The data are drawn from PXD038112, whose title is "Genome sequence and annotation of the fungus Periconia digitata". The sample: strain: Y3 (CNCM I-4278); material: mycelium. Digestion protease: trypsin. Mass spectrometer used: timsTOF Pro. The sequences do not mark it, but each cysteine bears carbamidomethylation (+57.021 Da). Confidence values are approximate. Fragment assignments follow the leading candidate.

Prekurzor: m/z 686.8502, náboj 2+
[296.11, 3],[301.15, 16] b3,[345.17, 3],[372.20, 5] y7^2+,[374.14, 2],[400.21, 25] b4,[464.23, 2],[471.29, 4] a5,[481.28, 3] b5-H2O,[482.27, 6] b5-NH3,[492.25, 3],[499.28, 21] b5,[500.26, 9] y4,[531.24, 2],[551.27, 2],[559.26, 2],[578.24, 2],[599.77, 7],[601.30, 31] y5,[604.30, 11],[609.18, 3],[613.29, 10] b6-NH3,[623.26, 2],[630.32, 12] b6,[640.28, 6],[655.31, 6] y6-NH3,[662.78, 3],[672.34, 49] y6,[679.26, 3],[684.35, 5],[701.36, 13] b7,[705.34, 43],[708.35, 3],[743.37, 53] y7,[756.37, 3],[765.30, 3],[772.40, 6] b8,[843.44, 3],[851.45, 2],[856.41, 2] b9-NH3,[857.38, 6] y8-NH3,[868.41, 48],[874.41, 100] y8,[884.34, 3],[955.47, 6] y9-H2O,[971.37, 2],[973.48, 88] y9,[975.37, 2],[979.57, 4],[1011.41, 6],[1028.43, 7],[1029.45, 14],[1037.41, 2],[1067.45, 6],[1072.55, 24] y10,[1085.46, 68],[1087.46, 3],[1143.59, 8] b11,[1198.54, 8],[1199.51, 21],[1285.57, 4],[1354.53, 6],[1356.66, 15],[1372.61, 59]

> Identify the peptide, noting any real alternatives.
SNVVVMAATNRPN - 99%